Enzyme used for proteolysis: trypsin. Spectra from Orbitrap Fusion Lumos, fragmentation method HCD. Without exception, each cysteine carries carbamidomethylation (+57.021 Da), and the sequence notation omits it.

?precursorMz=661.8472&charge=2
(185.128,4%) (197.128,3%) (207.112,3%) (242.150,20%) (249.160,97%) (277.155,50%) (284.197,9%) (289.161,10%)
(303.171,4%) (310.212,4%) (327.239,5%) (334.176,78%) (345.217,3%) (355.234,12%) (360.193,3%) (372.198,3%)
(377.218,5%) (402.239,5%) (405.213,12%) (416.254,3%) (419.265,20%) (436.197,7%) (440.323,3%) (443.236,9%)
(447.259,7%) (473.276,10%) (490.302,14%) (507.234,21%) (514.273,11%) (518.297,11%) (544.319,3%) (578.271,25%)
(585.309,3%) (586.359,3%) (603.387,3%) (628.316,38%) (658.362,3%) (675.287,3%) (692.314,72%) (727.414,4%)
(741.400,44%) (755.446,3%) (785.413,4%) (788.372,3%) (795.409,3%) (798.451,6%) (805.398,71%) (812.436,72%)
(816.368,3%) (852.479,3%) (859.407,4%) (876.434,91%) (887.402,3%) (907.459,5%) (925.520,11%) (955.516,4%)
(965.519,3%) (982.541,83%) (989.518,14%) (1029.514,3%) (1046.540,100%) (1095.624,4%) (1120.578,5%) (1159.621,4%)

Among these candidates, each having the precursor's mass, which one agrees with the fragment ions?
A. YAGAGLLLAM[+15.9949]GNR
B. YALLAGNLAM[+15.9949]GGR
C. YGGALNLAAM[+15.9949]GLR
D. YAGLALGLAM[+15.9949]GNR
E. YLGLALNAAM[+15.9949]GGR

YLGLALNAAM[+15.9949]GGR, candidate E.

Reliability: 0.99
Identified fragments:
* 289.161 = y3
* 436.197 = y4
* 507.234 = y5
* 578.271 = y6
* 692.314 = y7
* 805.398 = y8
* 876.434 = y9
* 989.518 = y10
* 1046.540 = y11
* 1159.621 = y12
* 277.155 = b2
* 334.176 = b3
* 447.259 = b4
* 518.297 = b5
* 372.198 = y4-CH4SO
* 443.236 = y5-CH4SO
* 514.273 = y6-CH4SO
* 628.316 = y7-CH4SO
* 675.287 = y7-NH3
* 741.400 = y8-CH4SO
* 788.372 = y8-NH3
* 812.436 = y9-CH4SO
* 859.407 = y9-NH3
* 925.520 = y10-CH4SO
* 982.541 = y11-CH4SO
* 1029.514 = y11-NH3
* 1095.624 = y12-CH4SO
* 727.414 = b7-H2O
* 798.451 = b8-H2O
* 249.160 = a2
* 419.265 = a4
* 490.302 = a5
* 185.128 = LA internal
* 242.150 = GLA internal
* 284.197 = LGL internal
* 355.234 = LGLA internal